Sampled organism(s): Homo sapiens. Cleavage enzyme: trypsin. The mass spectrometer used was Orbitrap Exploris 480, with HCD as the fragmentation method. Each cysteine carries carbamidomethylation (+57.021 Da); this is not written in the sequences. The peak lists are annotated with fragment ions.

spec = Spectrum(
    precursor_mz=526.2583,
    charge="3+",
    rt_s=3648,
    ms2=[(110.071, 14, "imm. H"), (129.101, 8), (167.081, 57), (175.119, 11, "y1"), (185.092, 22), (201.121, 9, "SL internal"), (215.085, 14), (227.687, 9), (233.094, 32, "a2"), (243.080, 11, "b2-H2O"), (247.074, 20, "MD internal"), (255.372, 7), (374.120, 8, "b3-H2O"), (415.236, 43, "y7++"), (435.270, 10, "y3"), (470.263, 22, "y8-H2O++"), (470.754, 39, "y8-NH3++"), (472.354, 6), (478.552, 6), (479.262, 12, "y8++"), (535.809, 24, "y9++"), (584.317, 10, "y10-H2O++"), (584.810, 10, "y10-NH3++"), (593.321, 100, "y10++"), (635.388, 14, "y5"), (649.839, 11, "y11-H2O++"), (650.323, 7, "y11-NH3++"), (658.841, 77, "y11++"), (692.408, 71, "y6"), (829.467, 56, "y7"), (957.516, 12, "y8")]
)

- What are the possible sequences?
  {"EMMDLQHGSLFLR": "99%"}

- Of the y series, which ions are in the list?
  y1, y3, y5, y6, y7, y8, y9, y10 and y11.

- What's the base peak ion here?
  The ion observed at m/z 593.321 is y10++. It represents the last 10 residues (DLQHGSLFLR), charge 2+.